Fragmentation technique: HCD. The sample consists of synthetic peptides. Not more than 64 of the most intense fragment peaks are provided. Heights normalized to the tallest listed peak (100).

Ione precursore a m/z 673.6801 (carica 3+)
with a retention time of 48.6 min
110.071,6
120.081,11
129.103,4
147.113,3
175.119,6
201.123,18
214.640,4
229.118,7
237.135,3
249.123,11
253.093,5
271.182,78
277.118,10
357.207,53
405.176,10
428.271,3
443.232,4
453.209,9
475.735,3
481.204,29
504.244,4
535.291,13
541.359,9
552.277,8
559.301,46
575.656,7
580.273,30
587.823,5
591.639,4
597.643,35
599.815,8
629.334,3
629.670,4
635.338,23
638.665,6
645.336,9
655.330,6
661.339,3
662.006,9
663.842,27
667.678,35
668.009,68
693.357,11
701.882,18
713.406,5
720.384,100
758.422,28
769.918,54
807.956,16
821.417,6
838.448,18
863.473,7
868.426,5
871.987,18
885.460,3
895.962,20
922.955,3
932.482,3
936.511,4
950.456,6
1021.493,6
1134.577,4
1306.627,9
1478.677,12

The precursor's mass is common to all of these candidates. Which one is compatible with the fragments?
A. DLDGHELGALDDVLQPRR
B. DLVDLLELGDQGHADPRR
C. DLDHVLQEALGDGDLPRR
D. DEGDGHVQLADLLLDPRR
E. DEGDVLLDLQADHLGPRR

C fits best. For the b and y ions, the match counts are 8 for A, 6 for B, 28 for C, 4 for D and 4 for E.

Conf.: near certain, 99%
Labelled peaks: y13^2 720.384 | y4^2 271.182 | parent-17^3 668.009 | y14^2 769.918 | y6^2 357.207 | y15^3 559.301 | parent-18^3 667.678 | y16^3 597.643 | b5 580.273 | b4 481.204 | y12^2 663.842 | y17^3 635.338 | y16^2 895.962 | y15^2 838.448 | a2 201.123 | y10^2 535.291 | b14 1478.677 | b6 693.357 | a4 453.209 | y4 541.359 | b12 1306.627 | a5 552.277 | y11^2 599.815 | b2 229.118 | Imm-H 110.071 | y12-17^2 655.330 | y1 175.119 | b9 1021.493 | b8 950.456 | b7 821.417 | y6 713.406 | int(DH) 253.093 | y8-17 868.426 | y3^2 214.640 | b10 1134.577 | y8^2 443.232 | b17^2 922.955 | y8 885.460 | int(HV) 237.135 | y3 428.271 | b8^2 475.735